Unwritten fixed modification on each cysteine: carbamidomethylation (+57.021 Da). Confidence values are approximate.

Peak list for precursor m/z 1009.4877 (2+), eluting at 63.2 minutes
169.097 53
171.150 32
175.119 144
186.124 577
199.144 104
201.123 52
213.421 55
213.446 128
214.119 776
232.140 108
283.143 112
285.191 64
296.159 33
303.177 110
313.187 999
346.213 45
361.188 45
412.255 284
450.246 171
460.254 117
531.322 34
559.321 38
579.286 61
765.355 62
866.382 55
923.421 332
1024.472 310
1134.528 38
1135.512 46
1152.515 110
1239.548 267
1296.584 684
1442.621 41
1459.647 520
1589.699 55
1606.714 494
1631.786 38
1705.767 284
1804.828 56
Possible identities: {"NVVVFYGSQTGTGEEFAGR": "99%"}
Mods: none
Mass error: +3.3 ppm
Order taken from the database: N1-V2, G11-T12, G13-E14
Peaks accounted for:
m/z 175.119: y1
m/z 232.140: y2
m/z 303.177: y3
m/z 450.246: y4
m/z 579.286: y5
m/z 765.355: y7
m/z 923.421: y9
m/z 1024.472: y10
m/z 1152.515: y11
m/z 1239.548: y12
m/z 1296.584: y13
m/z 1459.647: y14
m/z 1606.714: y15
m/z 1705.767: y16
m/z 1804.828: y17
m/z 214.119: b2
m/z 313.187: b3
m/z 412.255: b4
m/z 559.321: b5
m/z 1134.528: y11-H2O
m/z 1135.512: y11-NH3
m/z 1442.621: y14-NH3
m/z 1589.699: y15-NH3
m/z 296.159: b3-NH3
m/z 186.124: a2
m/z 285.191: a3
m/z 171.150: VV-CO internal
m/z 199.144: VV internal
m/z 346.213: VVF internal

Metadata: Taxonomy: Dreissena polymorpha. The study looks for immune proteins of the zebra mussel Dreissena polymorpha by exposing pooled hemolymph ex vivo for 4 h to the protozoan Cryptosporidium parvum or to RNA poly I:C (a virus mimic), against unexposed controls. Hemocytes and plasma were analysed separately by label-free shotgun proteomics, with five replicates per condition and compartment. Proteins were cut into peptides with trypsin. Acquisition instrument: Q Exactive HF.